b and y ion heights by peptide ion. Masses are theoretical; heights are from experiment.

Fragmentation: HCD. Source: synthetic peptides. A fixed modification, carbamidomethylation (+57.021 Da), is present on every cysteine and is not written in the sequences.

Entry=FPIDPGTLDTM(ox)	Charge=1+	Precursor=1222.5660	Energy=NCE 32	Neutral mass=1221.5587
| m/z | Abundance | Ion |
| ---: | ---: | ---: |
| 166.053 | 130 | y(1) |
| 245.128 | 233 | b(2) |
| 267.101 | 166 | y(2) |
| 358.213 | 58 | b(3) |
| 382.128 | 61 | y(3) |
| 473.239 | 579 | b(4) |
| 495.212 | 118 | y(4) |
| 596.260 | 57 | y(5) |
| 627.314 | 92 | b(6) |
| 653.281 | 43 | y(6) |
| 728.361 | 178 | b(7) |
| 750.334 | 999 | y(7) |
| 841.445 | 118 | b(8) |
| 865.361 | 145 | y(8) |
| 956.472 | 177 | b(9) |
| 1057.520 | 92 | b(10) |
| 1075.498 | 70 | y(10) |

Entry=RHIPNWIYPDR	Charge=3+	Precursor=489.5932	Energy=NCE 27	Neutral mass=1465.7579
| m/z | Abundance | Ion |
| ---: | ---: | ---: |
| 147.587 | 2 | b(2)^2+ |
| 175.119 | 129 | y(1) |
| 194.103 | 32 | y(3)^2+ |
| 204.129 | 12 | b(3)^2+ |
| 252.656 | 16 | b(4)^2+ |
| 275.635 | 77 | y(4)^2+ |
| 290.146 | 17 | y(2) |
| 294.167 | 67 | b(2) |
| 309.677 | 128 | b(5)^2+ |
| 332.177 | 6 | y(5)^2+ |
| 387.199 | 433 | y(3) |
| 402.717 | 389 | b(6)^2+ |
| 407.251 | 347 | b(3) |
| 425.216 | 13 | y(6)^2+ |
| 459.259 | 53 | b(7)^2+ |
| 504.304 | 6 | b(4) |
| 530.764 | 83 | y(8)^2+ |
| 540.791 | 12 | b(8)^2+ |
| 550.262 | 999 | y(4) |
| 587.306 | 6 | y(9)^2+ |
| 618.347 | 365 | b(5) |
| 663.346 | 306 | y(5) |
| 804.426 | 229 | b(6) |
| 849.425 | 88 | y(6) |
| 917.510 | 53 | b(7) |
| 963.468 | 29 | y(7) |
| 1060.521 | 8 | y(8) |
| 1080.574 | 4 | b(8) |

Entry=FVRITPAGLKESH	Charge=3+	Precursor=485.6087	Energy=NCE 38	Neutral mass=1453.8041
| m/z | Abundance | Ion |
| ---: | ---: | ---: |
| 156.077 | 999 | y(1) |
| 202.126 | 43 | b(3)^2+ |
| 243.109 | 713 | y(2) |
| 247.144 | 70 | b(2) |
| 250.627 | 84 | y(4)^2+ |
| 258.668 | 31 | b(4)^2+ |
| 307.169 | 73 | y(5)^2+ |
| 309.192 | 238 | b(5)^2+ |
| 335.680 | 81 | y(6)^2+ |
| 357.719 | 192 | b(6)^2+ |
| 371.198 | 24 | y(7)^2+ |
| 372.151 | 382 | y(3) |
| 393.237 | 27 | b(7)^2+ |
| 403.245 | 384 | b(3) |
| 419.725 | 132 | y(8)^2+ |
| 421.748 | 31 | b(8)^2+ |
| 470.248 | 11 | y(9)^2+ |
| 500.246 | 430 | y(4) |
| 516.329 | 159 | b(4) |
| 542.337 | 6 | b(10)^2+ |
| 604.841 | 10 | y(11)^2+ |
| 606.859 | 42 | b(11)^2+ |
| 613.330 | 68 | y(5) |
| 617.377 | 838 | b(5) |
| 650.375 | 22 | b(12)^2+ |
| 654.375 | 22 | y(12)^2+ |
| 670.352 | 240 | y(6) |
| 741.389 | 135 | y(7) |
| 785.467 | 54 | b(7) |
| 838.442 | 64 | y(8) |
| 842.488 | 338 | b(8) |
| 955.572 | 65 | b(9) |
| 1083.667 | 4 | b(10) |

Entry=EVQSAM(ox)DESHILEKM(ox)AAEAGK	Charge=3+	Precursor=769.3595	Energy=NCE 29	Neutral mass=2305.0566
| m/z | Abundance | Ion |
| ---: | ---: | ---: |
| 147.113 | 145 | y(1) |
| 204.134 | 135 | y(2) |
| 229.118 | 164 | b(2) |
| 275.171 | 324 | y(3) |
| 357.177 | 118 | b(3) |
| 411.213 | 134 | y(8)^2+ |
| 475.251 | 104 | y(5) |
| 546.288 | 96 | y(6) |
| 693.324 | 232 | y(7) |
| 700.864 | 156 | y(13)^2+ |
| 765.385 | 120 | y(14)^2+ |
| 821.419 | 99 | y(8) |
| 822.898 | 289 | y(15)^2+ |
| 896.416 | 332 | y(16)^2+ |
| 931.935 | 418 | y(17)^2+ |
| 975.451 | 999 | y(18)^2+ |
| 1039.480 | 161 | y(19)^2+ |
| 1063.545 | 162 | y(10) |
| 1176.629 | 101 | y(11) |